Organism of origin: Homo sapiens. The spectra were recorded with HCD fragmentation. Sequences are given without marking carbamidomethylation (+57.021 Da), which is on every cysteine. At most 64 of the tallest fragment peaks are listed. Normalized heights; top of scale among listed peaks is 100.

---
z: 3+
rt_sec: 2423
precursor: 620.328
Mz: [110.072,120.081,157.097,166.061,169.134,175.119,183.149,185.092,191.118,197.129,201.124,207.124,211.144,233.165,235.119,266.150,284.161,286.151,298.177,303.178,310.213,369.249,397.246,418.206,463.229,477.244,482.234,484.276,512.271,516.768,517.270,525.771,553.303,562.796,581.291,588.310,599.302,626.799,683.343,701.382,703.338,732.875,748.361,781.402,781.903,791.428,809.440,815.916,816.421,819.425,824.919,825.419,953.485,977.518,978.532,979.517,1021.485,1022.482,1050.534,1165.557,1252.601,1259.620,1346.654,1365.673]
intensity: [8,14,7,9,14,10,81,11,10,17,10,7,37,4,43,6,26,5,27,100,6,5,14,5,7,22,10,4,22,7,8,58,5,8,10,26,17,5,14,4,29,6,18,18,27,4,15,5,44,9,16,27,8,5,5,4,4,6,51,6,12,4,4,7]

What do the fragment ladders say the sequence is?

From precursor m/z 620.328 and charge 3+, the neutral mass comes to 1857.962 Da.

y series, reading in from the C-terminus, initial value water plus a proton (19.018):
y1 175.119: +156.101 = R
y2 303.178: +128.059 = Q
y3 418.206: +115.028 = D
y4 517.270: +99.064 = V
y5 588.310: +71.040 = A
y6 703.338: +115.028 = D
y7 816.421: +113.083 = L/I
y8 953.485: +137.064 = H
y9 1050.534: +97.049 = P
y10 1165.557: +115.023 = D
y11 1252.601: +87.044 = S
y12 1365.673: +113.072 = L/I
Last y ion to whole peptide (MH+): 493.30 = a gap (residues unknown)

b series | from N-terminus | start H+ (1.007):
b2 211.144: +210.137 = a gap (could be L/I + P, in either order)
b3 298.177: +87.033 = S
b 809.440: +511.263 = a gap (residues unknown)

From b 298.177, y 1365.673 and the neutral mass: 196.13 = a gap (could be P + V, in either order)

The steps fix {210.137}S{196.13}LSDPHLDAVDQR, where a mass stands for residues that they leave open. L is written for L/I.

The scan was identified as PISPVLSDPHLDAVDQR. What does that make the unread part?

210.137: PI, 210.137 by calculation
196.13: PV, 196.121 by calculation
Total: 1857.958 Da calculated, 1857.962 Da from the precursor.

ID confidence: 99%
Explained peaks:
110.072: imm(H)
157.097: internal SP-CO
169.134: internal PV-CO
175.119: y1
183.149: a2
185.092: internal SP
197.129: internal PV
201.124: internal IS
207.124: internal PH-CO
211.144: b2
235.119: internal PH
266.150: internal SPV-H2O
284.161: internal SPV
286.151: y2-NH3
298.177: b3
303.178: y2
310.213: internal PVL
397.246: internal ISPV
418.206: y3
463.229: internal DPHL
477.244: y8 2+
512.271: internal PVLSD
516.768: y9-H2O 2+
517.270: y4
525.771: y9 2+
588.310: y5
626.799: y11 2+
683.343: y12 2+
703.338: y6
732.875: y13 2+
781.402: y14 2+
781.903: y14 2+ isotope
791.428: b8-H2O
809.440: b8
815.916: y15-H2O 2+
816.421: y7
824.919: y15 2+
825.419: y15 2+ isotope
953.485: y8
1050.534: y9
1165.557: y10
1252.601: y11
1365.673: y12